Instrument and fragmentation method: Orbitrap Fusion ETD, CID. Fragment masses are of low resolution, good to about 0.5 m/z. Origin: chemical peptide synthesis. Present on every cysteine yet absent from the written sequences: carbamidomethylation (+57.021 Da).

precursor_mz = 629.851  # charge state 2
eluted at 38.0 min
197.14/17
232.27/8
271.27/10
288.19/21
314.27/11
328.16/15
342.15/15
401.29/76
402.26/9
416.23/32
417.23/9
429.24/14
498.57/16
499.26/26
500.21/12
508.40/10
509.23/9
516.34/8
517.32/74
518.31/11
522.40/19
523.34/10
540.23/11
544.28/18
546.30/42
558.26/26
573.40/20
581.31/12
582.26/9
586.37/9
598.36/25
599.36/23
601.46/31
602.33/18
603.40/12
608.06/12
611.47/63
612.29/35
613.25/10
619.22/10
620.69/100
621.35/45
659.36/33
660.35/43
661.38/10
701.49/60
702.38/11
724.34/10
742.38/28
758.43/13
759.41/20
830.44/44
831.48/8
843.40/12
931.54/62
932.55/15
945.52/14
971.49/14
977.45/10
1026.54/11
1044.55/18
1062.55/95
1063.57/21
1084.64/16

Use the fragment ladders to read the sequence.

A neutral mass of 1257.687 Da follows from the precursor at m/z 629.851 with charge 2+.

Here is the y series, read from the C-terminus and starting from water plus a proton (19.018):
y2 288.19: +269.17 = a gap that could be L/I + R
y3 416.23: +128.04 = K/Q
y4 517.32: +101.09 = T
y6 701.49: +184.17 = a gap that could be A + L/I, or P + S
y7 830.44: +128.95 = E
y8 931.54: +101.10 = T
y9 1062.55: +131.01 = M
Last y -> MH+ (whole peptide): 196.14 = a gap that could be P + V

The b series goes from the N-terminus, and its starting value is a proton (1.007):
b2 197.14: +196.13 = a gap that could be P + V
b3 328.16: +131.02 = M
b4 429.24: +101.08 = T
b5 558.26: +129.02 = E
b7 742.38: +184.12 = a gap that could be A + L/I, or P + S
b8 843.40: +101.02 = T
b9 971.49: +128.09 = K/Q
b10 1084.64: +113.15 = L/I
Subtracting water and the last b ion from MH+: 156.04 = R

Sequence with mass gaps: [196.13]MTE[184.12]T(K/Q)LR. L stands for leucine or isoleucine, which have the same mass.

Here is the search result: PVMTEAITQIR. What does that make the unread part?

PV weighs 196.121, for the gap of 196.13.
AI weighs 184.121, for the gap of 184.12.
The whole peptide comes to 1257.675 Da, against 1257.687 measured.

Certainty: 0.99
Fragment assignments: 197.14 = b2, 288.19 = y2, 328.16 = b3, 416.23 = y3, 417.23 = y3 isotope, 429.24 = b4, 499.26 = y4-H2O, 517.32 = y4, 518.31 = y4 isotope, 540.23 = b5-H2O, 558.26 = b5, 581.31 = y10²⁺, 620.69 = parent-H2O²⁺, 701.49 = y6, 702.38 = y6 isotope, 724.34 = b7-H2O, 742.38 = b7, 830.44 = y7, 831.48 = y7 isotope, 843.40 = b8, 931.54 = y8, 932.55 = y8 isotope, 971.49 = b9, 1044.55 = y9-H2O, 1062.55 = y9, 1063.57 = y9 isotope, 1084.64 = b10